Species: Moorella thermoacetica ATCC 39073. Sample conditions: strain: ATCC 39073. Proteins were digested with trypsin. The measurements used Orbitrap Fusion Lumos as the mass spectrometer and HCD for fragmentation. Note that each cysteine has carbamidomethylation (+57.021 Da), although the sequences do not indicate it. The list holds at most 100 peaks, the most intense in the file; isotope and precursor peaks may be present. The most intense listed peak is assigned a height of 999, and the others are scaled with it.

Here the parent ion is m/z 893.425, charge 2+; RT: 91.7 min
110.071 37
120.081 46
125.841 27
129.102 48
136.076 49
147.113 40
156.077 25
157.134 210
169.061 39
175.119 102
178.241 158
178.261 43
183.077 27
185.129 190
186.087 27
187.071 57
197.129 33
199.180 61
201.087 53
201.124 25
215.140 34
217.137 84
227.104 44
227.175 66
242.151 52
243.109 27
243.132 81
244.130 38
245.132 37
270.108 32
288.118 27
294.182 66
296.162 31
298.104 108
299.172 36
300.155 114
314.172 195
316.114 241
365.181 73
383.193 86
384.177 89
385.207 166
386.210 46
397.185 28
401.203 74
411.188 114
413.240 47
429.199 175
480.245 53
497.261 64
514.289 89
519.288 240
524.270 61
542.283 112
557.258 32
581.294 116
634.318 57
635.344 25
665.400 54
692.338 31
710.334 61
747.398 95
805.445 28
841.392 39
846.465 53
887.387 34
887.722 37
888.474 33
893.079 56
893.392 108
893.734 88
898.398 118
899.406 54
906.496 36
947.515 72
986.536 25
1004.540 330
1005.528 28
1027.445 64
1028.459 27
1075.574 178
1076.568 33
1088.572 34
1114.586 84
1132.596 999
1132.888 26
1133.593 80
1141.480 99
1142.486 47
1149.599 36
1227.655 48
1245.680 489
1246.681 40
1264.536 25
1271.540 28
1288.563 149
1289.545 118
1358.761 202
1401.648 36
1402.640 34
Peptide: ALEAIFNEGMETGEFK
Match probability: 99%
Also possible: none close
Molecular formula: C79H120N18O27S
Share of listed intensity explained: 24%
Bonds covered: 13 of 15
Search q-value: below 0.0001
Protein match: Transcriptional regulator, TetR family (Moth_1903, Q2RH86)
Position in protein: 134-149
Observed mass: 1784.835 Da
Assignments:
Imm-F	120.081
y_1-H2O	129.102
y_1	147.113
a_2	157.134
b_2	185.129
int(ETG-H2O)	270.108
int(ETG)	288.118
y_2	294.182
b_3-H2O	296.162
b_3	314.172
b_4	385.207
b_4 13C	386.210
y_4	480.245
y_5	581.294
y_6-H2O	692.338
y_6	710.334
y_7	841.392
y_8	898.398
y_8 13C	899.406
y_9	1027.445
y_10	1141.480
y_10 13C	1142.486
y_11-NH3	1271.540
y_11	1288.563
y_12	1401.648
y_12 13C	1402.640
Apparently also in the isolation window: EGEILIGAGTVLDATTAR [z=2] - y_1 175.119, b_2 187.071, b_3 316.114, b_4 429.199, y_5 519.288, b_5 542.283, y_6 634.318, y_7 747.398, y_8 846.465, y_9 947.515, y_10 1004.540, y_11 1075.574, y_12 1132.596, y_13 1245.680, y_14 1358.761